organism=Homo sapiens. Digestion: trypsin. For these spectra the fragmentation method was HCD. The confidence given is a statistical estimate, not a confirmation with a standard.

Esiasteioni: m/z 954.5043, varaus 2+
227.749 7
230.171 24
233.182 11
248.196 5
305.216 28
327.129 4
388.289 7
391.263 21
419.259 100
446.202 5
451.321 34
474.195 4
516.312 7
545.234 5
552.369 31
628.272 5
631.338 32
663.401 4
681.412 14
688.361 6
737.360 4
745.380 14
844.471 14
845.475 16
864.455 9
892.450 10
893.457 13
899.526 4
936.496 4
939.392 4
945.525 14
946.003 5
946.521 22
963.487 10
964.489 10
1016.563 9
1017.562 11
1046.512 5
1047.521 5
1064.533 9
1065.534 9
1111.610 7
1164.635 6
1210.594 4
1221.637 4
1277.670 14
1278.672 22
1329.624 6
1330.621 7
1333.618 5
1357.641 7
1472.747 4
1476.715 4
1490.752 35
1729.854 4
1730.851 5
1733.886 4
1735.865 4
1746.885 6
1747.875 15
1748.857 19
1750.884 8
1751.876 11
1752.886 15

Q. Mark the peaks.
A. 451.321 y1; 552.369 y2; 681.412 y3; 844.471 y4; 945.525 y5; 1016.563 y6; 1277.670 y9; 419.259 b1; 516.312 b2; 631.338 b3; 688.361 b4; 745.380 b5; 892.450 b6; 963.487 b7; 1064.533 b8; 663.401 y3-H2O; 391.263 a1; 864.455 a6; 327.129 int(PDGG); 474.195 int(PDGGF); 545.234 int(PDGGFA); 305.216 cleaved tag; 964.489 b7 isotope; 1017.562 y6 isotope; 1065.534 b8 isotope; 1278.672 y9 isotope

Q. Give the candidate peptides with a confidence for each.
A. (+304.21)-NPDGGFATYETK(+304.21) 99%

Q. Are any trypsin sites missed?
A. No.

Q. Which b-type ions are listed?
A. b1, b2, b3, b4, b5, b6, b7 and b8.